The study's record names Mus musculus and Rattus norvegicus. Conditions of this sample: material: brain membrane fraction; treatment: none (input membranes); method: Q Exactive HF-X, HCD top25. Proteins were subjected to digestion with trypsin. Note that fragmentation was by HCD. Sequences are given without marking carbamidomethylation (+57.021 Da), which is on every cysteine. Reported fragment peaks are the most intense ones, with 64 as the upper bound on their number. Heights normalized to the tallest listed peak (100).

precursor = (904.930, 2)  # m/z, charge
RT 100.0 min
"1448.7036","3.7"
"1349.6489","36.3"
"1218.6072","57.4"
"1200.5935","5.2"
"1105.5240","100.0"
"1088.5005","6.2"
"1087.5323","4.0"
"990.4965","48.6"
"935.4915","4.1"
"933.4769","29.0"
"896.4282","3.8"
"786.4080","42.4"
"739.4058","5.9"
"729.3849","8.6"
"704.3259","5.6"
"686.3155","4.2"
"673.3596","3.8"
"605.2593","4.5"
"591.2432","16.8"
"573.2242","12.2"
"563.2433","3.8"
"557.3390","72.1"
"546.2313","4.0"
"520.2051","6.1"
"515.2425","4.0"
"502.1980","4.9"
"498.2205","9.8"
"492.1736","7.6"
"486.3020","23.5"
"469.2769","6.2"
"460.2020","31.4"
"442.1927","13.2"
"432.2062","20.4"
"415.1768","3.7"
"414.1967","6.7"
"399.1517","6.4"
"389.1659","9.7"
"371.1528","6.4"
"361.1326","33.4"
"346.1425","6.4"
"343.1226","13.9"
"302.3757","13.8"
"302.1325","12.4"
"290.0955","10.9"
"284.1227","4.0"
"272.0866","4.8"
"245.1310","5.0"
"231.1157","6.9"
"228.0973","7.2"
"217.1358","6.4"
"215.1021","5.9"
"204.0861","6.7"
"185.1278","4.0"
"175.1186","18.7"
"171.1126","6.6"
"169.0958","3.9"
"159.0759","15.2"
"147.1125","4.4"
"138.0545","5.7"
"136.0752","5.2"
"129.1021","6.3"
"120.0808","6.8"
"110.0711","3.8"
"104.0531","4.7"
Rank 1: ASSDVMLN[+0.9840]GFGGDAPTLR
Conf.: tentative
Alternatives: none
Measured neutral mass: 1807.845 Da
Assignments: Imm-M at 104.0531, Imm-F at 120.0808, b2 at 159.0759, internal AP at 169.0958, y1 at 175.1186, internal DV at 215.1021, internal ML-CO at 217.1358, b3-H2O at 228.0973, internal VM at 231.1157, internal ML at 245.1310, internal SSD-H2O at 272.0866, internal DAP at 284.1227, internal SSD at 290.0955, internal SDV at 302.1325, b4-H2O at 343.1226, internal DVM at 346.1425, b4 at 361.1326, internal SSDV at 389.1659, a5 at 432.2062, b5-H2O at 442.1927, b5 at 460.2020, y4-NH3 at 469.2769, y4 at 486.3020, y5 at 557.3390, a6 at 563.2433, b6 at 591.2432, b7-H2O at 686.3155, b7 at 704.3259, y7 at 729.3849, y8 at 786.4080, y9 at 933.4769, y10 at 990.4965, y11-NH3 at 1088.5005, y11 at 1105.5240, y12-H2O at 1200.5935, y12 at 1218.6072, y13 at 1349.6489, y14 at 1448.7036